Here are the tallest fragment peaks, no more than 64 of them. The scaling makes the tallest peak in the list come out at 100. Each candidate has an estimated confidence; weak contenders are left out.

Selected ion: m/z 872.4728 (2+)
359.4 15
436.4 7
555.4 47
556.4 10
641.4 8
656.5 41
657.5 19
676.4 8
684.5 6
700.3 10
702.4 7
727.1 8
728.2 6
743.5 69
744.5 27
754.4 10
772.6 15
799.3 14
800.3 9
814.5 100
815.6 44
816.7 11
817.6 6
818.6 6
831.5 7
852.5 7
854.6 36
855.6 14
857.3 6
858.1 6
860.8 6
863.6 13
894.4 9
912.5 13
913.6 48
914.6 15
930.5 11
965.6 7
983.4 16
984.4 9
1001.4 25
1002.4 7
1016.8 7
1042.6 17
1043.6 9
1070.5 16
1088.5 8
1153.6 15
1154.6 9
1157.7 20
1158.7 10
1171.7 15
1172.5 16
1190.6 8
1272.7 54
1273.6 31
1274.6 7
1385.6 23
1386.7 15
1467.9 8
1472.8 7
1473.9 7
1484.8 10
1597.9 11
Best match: ISASIDDEVASTPVVIK
Match probability: 99%
Lower-ranked matches: none found
Matched intensity: 74% | Bond coverage: 13 of 16 | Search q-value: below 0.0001
Peak identities:
359.4 15 y3+ or b4+
436.4 7 n/a
555.4 47 y5+
556.4 10 y5+ M+1
641.4 8 n/a
656.5 41 y6+
657.5 19 y6+ M+1
676.4 8 n/a
684.5 6 n/a
700.3 10 n/a
702.4 7 b7+
727.1 8 n/a
728.2 6 n/a
743.5 69 y7+
744.5 27 y7+ M+1
754.4 10 n/a
772.6 15 y15++
799.3 14 n/a
800.3 9 n/a
814.5 100 y8+
815.6 44 y8+ M+1
816.7 11 n/a
817.6 6 n/a
818.6 6 n/a
831.5 7 b8+
852.5 7 n/a
854.6 36 n/a
855.6 14 n/a
857.3 6 n/a
858.1 6 n/a
860.8 6 n/a
863.6 13 parent-H2O++
894.4 9 n/a
912.5 13 b9-H2O+
913.6 48 y9+
914.6 15 y9+ M+1
930.5 11 b9+
965.6 7 n/a
983.4 16 b10-H2O+
984.4 9 b10-H2O+ M+1
1001.4 25 b10+
1002.4 7 b10+ M+1
1016.8 7 n/a
1042.6 17 y10+
1043.6 9 y10+ M+1
1070.5 16 b11-H2O+
1088.5 8 b11+
1153.6 15 n/a
1154.6 9 n/a
1157.7 20 y11+
1158.7 10 y11+ M+1
1171.7 15 n/a
1172.5 16 n/a
1190.6 8 n/a
1272.7 54 y12+
1273.6 31 y12+ M+1
1274.6 7 n/a
1385.6 23 b14+
1386.7 15 b14+ M+1
1467.9 8 n/a
1472.8 7 y14+
1473.9 7 y14+ M+1
1484.8 10 b15+
1597.9 11 b16+

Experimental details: Organisms in this study: Bathymodiolus thermophilus and Bathymodiolus azoricus. Experimental condition: material: gill tissue. Enzyme used for proteolysis: trypsin. Fragments were measured at unit resolution, so match them within 0.5 m/z.